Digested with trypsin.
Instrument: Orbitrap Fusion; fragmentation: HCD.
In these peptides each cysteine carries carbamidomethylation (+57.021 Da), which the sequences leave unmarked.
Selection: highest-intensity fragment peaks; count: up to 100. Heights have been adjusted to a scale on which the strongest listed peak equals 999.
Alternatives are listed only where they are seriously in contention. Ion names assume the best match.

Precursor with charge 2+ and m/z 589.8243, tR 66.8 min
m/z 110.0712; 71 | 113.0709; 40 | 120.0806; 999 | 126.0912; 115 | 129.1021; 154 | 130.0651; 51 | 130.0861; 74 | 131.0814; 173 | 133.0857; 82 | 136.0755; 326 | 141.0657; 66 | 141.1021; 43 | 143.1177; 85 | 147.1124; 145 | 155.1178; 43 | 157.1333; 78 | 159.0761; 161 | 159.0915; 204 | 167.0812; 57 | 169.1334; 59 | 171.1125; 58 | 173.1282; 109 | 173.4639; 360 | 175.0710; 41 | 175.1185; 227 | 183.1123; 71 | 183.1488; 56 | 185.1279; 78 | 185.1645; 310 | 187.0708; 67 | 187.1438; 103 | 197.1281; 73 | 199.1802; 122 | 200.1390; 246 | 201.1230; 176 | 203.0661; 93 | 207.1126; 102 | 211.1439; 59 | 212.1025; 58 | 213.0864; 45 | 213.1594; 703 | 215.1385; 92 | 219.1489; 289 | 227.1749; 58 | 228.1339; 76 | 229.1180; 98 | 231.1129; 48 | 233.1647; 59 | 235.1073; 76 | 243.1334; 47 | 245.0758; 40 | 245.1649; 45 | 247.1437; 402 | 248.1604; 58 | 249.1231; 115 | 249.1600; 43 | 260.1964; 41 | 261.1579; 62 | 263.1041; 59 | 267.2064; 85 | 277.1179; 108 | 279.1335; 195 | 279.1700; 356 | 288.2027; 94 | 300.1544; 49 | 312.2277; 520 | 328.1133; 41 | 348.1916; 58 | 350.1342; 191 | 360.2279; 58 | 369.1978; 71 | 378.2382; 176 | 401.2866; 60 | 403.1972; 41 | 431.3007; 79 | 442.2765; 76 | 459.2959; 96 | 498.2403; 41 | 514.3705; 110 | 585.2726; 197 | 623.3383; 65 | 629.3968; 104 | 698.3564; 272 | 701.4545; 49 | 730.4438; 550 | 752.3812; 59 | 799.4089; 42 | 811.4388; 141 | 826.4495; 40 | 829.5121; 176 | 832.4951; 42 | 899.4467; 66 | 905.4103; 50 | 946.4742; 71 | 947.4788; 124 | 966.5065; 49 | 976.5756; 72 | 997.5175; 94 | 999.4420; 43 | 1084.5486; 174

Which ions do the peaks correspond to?
175.1185 -> y1 | 288.2027 -> y2 | 401.2866 -> y3 | 514.3705 -> y4 | 629.3968 -> y5 | 730.4438 -> y6 | 829.5121 -> y7 | 976.5756 -> y8 | 203.0661 -> b2 | 350.1342 -> b3 | 175.0710 -> a2 | 348.1916 -> internal-FVT | 120.0806 -> imm F

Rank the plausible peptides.
SDFVTDILIR
Conf.: 99%
Not ruled out: none found

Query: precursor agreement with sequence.
Calculated m/z 589.8244 implies an error of -0.2 ppm.